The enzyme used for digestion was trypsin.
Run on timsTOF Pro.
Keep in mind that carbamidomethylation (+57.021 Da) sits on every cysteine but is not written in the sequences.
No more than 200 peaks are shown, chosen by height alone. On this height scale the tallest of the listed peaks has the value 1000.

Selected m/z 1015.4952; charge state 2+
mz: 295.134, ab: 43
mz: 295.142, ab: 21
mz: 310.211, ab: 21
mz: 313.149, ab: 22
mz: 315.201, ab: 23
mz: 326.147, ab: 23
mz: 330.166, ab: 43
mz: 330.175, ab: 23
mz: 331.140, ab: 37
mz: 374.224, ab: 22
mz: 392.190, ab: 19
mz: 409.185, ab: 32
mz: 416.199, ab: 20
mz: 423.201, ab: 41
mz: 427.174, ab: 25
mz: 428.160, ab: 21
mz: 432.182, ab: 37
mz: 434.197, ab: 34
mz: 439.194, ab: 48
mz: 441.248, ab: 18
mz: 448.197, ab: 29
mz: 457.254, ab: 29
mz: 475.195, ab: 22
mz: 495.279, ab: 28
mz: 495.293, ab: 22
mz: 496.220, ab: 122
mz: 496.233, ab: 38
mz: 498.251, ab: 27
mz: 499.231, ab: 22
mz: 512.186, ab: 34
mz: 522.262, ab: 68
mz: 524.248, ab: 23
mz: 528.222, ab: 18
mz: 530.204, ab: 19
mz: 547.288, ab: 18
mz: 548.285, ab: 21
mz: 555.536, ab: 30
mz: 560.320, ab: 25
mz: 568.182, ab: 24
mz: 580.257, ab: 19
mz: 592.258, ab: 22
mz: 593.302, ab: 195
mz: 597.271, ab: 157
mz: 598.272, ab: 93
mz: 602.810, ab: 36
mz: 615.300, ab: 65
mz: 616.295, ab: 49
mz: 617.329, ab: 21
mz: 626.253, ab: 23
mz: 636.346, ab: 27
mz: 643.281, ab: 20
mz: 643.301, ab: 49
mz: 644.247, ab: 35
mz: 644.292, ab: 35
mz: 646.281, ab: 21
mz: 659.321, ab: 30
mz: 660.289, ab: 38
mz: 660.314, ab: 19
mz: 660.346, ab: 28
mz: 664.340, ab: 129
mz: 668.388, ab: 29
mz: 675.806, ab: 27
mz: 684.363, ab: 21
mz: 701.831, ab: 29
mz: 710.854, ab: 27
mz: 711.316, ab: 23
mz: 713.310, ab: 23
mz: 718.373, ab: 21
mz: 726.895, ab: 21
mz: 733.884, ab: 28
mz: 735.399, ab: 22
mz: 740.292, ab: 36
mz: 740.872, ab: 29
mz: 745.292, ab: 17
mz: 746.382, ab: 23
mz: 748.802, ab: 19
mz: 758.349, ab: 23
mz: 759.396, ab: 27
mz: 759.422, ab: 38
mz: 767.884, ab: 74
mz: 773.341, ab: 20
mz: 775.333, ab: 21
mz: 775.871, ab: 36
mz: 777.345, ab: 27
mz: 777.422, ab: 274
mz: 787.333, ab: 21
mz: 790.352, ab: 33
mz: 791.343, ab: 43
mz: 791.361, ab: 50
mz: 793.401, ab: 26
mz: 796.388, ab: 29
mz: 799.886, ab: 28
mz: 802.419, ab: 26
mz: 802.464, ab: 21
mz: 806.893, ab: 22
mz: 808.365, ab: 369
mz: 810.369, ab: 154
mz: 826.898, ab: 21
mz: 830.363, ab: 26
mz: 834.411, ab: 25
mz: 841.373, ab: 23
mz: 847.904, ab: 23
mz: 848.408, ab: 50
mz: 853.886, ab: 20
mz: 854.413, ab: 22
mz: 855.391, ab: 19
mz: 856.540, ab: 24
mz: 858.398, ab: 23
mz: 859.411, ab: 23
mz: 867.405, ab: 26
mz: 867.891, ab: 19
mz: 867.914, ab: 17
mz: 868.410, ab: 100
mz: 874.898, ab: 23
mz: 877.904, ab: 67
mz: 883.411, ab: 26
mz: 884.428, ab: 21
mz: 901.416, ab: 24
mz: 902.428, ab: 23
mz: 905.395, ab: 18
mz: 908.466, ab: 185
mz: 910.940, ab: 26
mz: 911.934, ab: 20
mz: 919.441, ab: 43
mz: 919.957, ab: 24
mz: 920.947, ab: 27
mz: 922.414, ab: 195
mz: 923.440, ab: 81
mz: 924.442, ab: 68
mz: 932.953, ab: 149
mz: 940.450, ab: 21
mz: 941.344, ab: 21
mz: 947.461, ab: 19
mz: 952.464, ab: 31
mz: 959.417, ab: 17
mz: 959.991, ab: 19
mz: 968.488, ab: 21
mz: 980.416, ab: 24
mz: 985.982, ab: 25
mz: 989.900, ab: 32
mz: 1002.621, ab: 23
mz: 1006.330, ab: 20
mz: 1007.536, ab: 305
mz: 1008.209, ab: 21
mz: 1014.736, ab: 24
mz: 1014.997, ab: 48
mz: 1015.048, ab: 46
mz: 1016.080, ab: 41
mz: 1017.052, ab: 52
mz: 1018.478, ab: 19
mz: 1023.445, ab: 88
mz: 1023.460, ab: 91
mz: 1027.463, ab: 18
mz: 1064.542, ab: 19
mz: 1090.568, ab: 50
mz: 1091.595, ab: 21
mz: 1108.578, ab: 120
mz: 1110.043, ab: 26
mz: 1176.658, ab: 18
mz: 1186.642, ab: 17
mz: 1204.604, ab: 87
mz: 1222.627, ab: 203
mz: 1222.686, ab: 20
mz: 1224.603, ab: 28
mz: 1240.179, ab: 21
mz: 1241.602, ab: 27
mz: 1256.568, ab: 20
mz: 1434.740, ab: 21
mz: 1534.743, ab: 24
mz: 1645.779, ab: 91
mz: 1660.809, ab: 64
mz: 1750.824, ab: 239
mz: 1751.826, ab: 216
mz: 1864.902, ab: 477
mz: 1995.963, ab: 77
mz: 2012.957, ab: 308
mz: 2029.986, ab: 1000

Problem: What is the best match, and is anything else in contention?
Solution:
#1 LGDHVAAIMVTNPNTCGLF | 0.99

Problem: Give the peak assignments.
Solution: {"295.142": "int. TNP-H2O", "313.149": "int. TNP", "326.147": "int. NPN", "409.185": "int. GDHV", "423.201": "b(4)", "496.220": "y(4)", "522.262": "b(5)", "530.204": "int. PNTCG", "593.302": "b(6)", "597.271": "y(5)", "598.272": "y(5) M+1", "602.810": "b(12)-H2O^2+", "636.346": "a(7)", "660.346": "b(13)^2+", "664.340": "b(7)", "711.316": "y(6)", "759.422": "b(8)-H2O", "767.884": "b(15)^2+", "777.422": "b(8)", "790.352": "y(7)-H2O", "791.343": "y(7)-NH3", "808.365": "y(7)", "847.904": "b(16)^2+", "867.405": "b(17)-H2O^2+", "867.891": "b(17)-NH3^2+", "867.914": "b(17)-H2O^2+ M+1", "905.395": "y(8)-NH3", "908.466": "b(9)", "922.414": "y(8)", "932.953": "b(18)^2+", "1007.536": "b(10)", "1023.460": "y(9)", "1090.568": "b(11)-H2O", "1108.578": "b(11)", "1204.604": "b(12)-H2O", "1222.627": "b(12)", "1534.743": "b(15)", "1864.902": "b(18)", "2029.986": "precursor"}

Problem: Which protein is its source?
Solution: Probable glycine dehydrogenase (decarboxylating) subunit 2 (gcvPB, Q9A354), residues 230 to 248.

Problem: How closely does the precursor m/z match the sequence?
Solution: The mass error is -0.1 ppm, as the calculated m/z is 1015.4953.